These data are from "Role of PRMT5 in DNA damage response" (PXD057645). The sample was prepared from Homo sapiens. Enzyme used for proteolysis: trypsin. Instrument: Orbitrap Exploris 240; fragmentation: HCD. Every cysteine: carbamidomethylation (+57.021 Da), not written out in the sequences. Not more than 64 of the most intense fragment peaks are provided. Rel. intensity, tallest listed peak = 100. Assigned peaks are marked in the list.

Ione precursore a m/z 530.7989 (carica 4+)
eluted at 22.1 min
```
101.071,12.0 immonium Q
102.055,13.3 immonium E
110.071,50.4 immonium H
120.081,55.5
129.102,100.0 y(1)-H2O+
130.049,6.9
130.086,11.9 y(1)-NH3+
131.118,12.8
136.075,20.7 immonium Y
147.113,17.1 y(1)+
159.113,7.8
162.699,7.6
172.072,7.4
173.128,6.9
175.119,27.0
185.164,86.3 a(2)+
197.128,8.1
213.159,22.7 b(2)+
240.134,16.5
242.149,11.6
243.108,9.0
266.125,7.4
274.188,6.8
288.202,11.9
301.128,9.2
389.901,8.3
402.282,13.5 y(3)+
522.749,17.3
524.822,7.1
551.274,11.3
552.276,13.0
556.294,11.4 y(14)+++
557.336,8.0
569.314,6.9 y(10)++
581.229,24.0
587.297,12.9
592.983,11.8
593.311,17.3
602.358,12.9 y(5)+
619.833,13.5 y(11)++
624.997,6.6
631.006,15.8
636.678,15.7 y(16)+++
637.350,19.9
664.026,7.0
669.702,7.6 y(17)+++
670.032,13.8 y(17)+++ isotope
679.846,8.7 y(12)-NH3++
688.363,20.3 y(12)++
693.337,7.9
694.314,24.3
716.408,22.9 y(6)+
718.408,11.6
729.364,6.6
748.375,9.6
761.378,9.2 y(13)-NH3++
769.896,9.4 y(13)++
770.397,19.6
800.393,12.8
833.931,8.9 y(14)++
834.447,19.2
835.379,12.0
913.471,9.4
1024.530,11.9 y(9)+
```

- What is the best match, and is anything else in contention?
  IVLQKYHTINGHNAEVRK
Confidence: 0.99

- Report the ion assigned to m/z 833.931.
  The peak at m/z 833.931 is y(14)++: the last 14 residues (KYHTINGHNAEVRK), charge 2+.

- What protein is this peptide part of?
  Heterogeneous nuclear ribonucleoproteins A2/B1 (HNRNPA2B1, P22626), residues 169 to 186.

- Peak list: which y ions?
  y1, y3, y5, y6, y9, y10, y11, y12, y13, y14, y16 and y17.

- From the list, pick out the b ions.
  b2.